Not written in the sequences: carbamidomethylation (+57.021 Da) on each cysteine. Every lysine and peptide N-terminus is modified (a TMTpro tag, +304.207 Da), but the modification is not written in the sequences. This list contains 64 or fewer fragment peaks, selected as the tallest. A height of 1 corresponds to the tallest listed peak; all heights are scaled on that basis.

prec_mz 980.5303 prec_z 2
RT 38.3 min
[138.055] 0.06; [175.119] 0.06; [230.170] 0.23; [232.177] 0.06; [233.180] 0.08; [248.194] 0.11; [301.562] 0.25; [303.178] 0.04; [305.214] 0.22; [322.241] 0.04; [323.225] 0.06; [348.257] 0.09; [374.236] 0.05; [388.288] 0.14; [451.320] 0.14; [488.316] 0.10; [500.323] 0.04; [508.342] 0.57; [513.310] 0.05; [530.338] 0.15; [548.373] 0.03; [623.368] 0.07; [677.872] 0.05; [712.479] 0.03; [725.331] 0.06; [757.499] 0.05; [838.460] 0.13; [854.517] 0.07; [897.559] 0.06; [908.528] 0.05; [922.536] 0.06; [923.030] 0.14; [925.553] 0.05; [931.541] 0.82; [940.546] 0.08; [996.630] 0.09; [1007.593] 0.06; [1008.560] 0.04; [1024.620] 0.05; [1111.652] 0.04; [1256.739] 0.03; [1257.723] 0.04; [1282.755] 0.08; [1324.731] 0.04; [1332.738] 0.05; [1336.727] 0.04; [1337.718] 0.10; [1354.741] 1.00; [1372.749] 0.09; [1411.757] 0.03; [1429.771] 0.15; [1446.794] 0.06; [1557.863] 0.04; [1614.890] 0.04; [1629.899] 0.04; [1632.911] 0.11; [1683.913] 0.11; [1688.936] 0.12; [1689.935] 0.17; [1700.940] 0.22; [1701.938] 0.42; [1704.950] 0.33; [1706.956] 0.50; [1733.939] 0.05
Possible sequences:
* S[Phospho]RPLNAVSQDGK, probability 0.99
Formula: C68[13C]14H141N20[15N]4O28P
Mass error: +1.3 ppm
Explained intensity: 41%
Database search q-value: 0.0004
Fragment ions: 305.214 cleaved tag, 451.320 y1, 508.342 y2, 530.338 b2-H3PO4, 623.368 y3, 677.872 b10-H3PO4++, 838.460 b4, 854.517 b5-H3PO4, 925.553 b6-H3PO4, 931.541 parent-H3PO4++, 1008.560 y7, 1024.620 b7-H3PO4, 1111.652 b8-H3PO4, 1332.738 y10, 1354.741 b10-H3PO4, 1411.757 b11-H3PO4

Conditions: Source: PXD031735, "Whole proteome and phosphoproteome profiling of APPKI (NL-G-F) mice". Biological source: Mus musculus. Experimental condition: material: brain. The sample was digested using trypsin. MS instrument: Q Exactive HF | fragmentation: HCD.